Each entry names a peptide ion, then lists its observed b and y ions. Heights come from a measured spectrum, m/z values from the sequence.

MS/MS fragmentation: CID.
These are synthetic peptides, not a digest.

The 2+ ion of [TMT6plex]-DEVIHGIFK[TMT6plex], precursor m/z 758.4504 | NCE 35
345.1971 24 b1
376.2757 31 y1
415.7579 4 y5^2+
440.7399 2 b6^2+
472.3000 2 y6^2+
474.2397 48 b2
497.2820 2 b7^2+
521.8342 5 y7^2+
523.3442 53 y2
570.8162 2 b8^2+
573.3082 69 b3
586.3555 12 y8^2+
636.4282 16 y3
686.3922 90 b4
693.4497 100 y4
823.4511 55 b5
830.5086 95 y5
880.4726 20 b6
943.5927 49 y6
993.5566 29 b7
1042.6610 23 y7
1140.6251 20 b8
1171.7036 16 y8

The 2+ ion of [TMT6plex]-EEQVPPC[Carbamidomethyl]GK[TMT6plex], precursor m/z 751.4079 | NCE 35
345.6939 2 y4^2+
359.2128 5 b1
376.2757 24 y1
394.2203 1 y5^2+
433.2972 5 y2
488.2554 14 b2
572.3051 4 y8^2+
593.3278 8 y3
616.3140 25 b3
690.3806 13 y4
715.3824 100 b4
787.4333 63 y5
812.4351 8 b5
886.5018 12 y6
1014.5604 2 y7
1069.5186 3 b7
1126.5400 3 b8
1143.6029 2 y8

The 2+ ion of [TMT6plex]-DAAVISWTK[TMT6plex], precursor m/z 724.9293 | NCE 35
345.1971 31 b1
375.7210 2 y4^2+
376.2757 23 y1
416.2343 22 b2
477.3234 37 y2
487.2714 63 b3
586.3398 100 b4
663.4027 32 y3
699.4238 74 b5
750.4348 87 y4
786.4559 28 b6
863.5188 84 y5
962.5872 32 y6
972.5352 5 b7
1033.6244 21 y7
1073.5829 12 b8
1104.6615 28 y8

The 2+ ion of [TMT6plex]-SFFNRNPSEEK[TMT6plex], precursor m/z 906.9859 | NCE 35
317.2022 5 b1
376.2757 42 y1
441.2452 2 b5^2+
464.2707 8 b2
498.2667 2 b6^2+
505.3183 49 y2
544.7985 3 y7^2+
590.3090 4 b8^2+
601.8200 6 y8^2+
611.3391 10 b3
634.3609 12 y3
654.8303 16 b9^2+
675.3542 10 y9^2+
719.3516 24 b10^2+
721.3929 6 y4
725.3820 14 b4
748.8884 14 y10^2+
818.4457 100 y5
881.4831 41 b5
932.4886 39 y6
995.5260 47 b6
1088.5897 14 y7
1092.5787 2 b7
1179.6108 8 b8
1202.6327 10 y8
1308.6534 57 b9
1349.7010 8 y9
1437.6960 60 b10
1496.7695 5 y10

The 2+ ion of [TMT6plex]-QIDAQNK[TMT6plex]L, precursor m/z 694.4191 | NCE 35
358.2288 23 b1
401.7528 1 y5^2+
459.2663 2 y6^2+
471.3128 16 b2
489.3598 10 y2
515.8083 4 y7^2+
586.3398 100 b3
603.4027 11 y3
628.8718 44 b7^2+
657.3769 11 b4
731.4613 8 y4
785.4355 11 b5
802.4984 96 y5
899.4784 9 b6
917.5254 29 y6
1030.6094 28 y7

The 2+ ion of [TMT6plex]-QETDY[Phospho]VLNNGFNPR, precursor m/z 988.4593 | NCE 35
358.2288 21 b1
386.2146 11 y3
466.2408 1 y8^2+
487.2714 41 b2
515.7751 11 y9^2+
533.2831 8 y4
588.3190 11 b3
590.3045 26 y5
694.8033 4 y11^2+
703.3460 100 b4
704.3475 48 y6
745.3272 8 y12^2+
818.3904 36 y7
931.4744 92 y8
946.3757 36 b5
1030.5428 27 y9
1045.4441 34 b6
1158.5282 23 b7
1272.5710 24 b8
1273.5725 99 y10
1386.6140 26 b9
1388.5995 19 y11
1443.6355 9 b10
1489.6471 26 y12
1590.7039 9 b11
1618.6897 12 y13
1704.7468 47 b12
1801.7996 18 b13

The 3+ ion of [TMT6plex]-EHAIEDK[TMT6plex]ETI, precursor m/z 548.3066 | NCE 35
233.1496 11 y2
248.6395 21 b2^2+
284.1581 42 b3^2+
340.7001 68 b4^2+
405.2214 74 b5^2+
462.7349 58 b6^2+
482.2634 21 y6^2+
496.2717 42 b2
538.8055 32 y7^2+
567.3088 53 b3
641.3638 84 b7^2+
642.8535 32 y9^2+
680.3929 21 b4
705.8851 100 b8^2+
719.4501 16 y4
756.4089 11 b9^2+
834.4770 26 y5
963.5196 32 y6